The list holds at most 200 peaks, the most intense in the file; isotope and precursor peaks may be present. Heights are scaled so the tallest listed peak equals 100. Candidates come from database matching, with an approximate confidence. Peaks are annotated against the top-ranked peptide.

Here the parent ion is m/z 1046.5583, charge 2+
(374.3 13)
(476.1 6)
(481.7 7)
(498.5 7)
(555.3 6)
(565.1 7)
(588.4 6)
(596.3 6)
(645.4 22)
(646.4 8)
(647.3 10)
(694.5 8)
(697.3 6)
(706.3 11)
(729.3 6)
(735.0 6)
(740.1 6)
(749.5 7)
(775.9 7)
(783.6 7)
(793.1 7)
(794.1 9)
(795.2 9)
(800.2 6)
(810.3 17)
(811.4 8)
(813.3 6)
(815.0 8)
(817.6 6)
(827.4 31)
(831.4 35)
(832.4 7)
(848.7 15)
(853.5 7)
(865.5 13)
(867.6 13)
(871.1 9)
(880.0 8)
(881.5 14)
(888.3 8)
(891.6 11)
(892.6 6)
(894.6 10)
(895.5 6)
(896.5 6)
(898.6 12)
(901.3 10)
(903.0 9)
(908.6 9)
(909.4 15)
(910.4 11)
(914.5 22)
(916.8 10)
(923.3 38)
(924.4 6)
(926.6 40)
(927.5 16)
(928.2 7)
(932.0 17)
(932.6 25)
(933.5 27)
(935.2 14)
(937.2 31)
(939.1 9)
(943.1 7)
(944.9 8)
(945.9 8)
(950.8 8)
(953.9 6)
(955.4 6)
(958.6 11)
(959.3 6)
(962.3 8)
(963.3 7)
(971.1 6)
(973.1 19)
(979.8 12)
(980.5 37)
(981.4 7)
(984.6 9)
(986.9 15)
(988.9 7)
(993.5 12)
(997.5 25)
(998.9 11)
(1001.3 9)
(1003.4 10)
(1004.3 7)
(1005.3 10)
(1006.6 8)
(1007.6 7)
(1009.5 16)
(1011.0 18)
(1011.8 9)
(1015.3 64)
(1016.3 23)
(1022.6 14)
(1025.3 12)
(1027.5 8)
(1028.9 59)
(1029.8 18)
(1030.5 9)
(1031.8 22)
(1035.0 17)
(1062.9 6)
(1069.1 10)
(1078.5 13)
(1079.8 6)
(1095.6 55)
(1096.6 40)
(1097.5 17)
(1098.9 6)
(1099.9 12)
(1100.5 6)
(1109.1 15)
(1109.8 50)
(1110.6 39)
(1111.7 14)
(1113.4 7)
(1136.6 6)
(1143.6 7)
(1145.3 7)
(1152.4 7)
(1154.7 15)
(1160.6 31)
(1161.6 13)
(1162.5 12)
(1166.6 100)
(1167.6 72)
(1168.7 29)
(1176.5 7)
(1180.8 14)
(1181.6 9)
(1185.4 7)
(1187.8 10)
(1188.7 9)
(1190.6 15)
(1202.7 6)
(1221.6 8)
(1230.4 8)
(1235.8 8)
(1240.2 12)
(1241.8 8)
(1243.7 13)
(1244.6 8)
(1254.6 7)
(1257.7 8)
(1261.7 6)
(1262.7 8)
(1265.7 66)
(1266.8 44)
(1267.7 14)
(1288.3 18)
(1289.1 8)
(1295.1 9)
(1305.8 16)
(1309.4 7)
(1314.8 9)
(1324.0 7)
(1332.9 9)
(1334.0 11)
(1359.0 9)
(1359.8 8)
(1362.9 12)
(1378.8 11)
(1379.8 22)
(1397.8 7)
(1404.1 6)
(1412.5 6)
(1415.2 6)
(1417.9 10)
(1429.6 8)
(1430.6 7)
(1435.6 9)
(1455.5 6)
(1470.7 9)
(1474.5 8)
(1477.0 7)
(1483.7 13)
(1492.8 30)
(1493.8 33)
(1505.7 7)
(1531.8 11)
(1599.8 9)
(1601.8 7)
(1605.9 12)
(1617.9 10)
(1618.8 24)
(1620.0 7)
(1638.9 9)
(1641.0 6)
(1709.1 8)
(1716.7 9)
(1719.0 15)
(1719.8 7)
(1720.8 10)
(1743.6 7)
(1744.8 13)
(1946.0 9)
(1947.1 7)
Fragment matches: 374.3 y3 +NLK; 588.4 y5 +LT; 645.4 y6 +G; 831.4 y7 +W; 932.6 y8 +T; 1095.6 y9 +Y; 1166.6 y10 +A; 1265.7 y11 +V; 1378.8 y12 +L; 1492.8 y13 +N; 1605.9 y14 +I; 827.4 b8; 926.6 b9 +V; 997.5 b10 +A; 1160.6 b11 +Y; 1261.7 b12 +T; 1617.9 b15 +WGL; 1946.0 b18 +TNL; 914.5 y8-H2O; 1078.5 y9-NH3; 697.3 b7-NH3; 810.3 b8-NH3; 909.4 b9-NH3; 1143.6 b11-NH3; 1599.8 b15-H2O; 980.5 b10-NH3 or y18-H2O²⁺; 646.4 y6 iso1; 811.4 b8-NH3 iso1; 832.4 y7 iso1; 910.4 b9-NH3 iso1; 927.5 b9 iso1; 1096.6 y9 iso1; 1161.6 b11 iso1; 1167.6 y10 iso1; 1266.8 y11 iso1; 1493.8 y13 iso1; 1947.1 b18 iso1
Sequences that fit: {"NATEAINLVAYTWGLTNLK": "high, 99%"}
Modified residues: none | Elemental formula: C95H150N24O29 | Theoretical neutral mass: 2091.1001 Da | Mass error: +1.0 ppm | Intensity explained: 33% | Bond coverage: 13 of 18 | Organism: Ceratopteris richardii | Precursor neutral mass: 2091.102 Da | Order not shown by the fragments: N1-A5, N17-L18

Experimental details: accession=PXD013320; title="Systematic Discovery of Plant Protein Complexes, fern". Species sampled: Ceratopteris richardii. The sample was digested using trypsin. Instrument of acquisition: Orbitrap Fusion. Expect fragment mass errors of up to 0.5 m/z.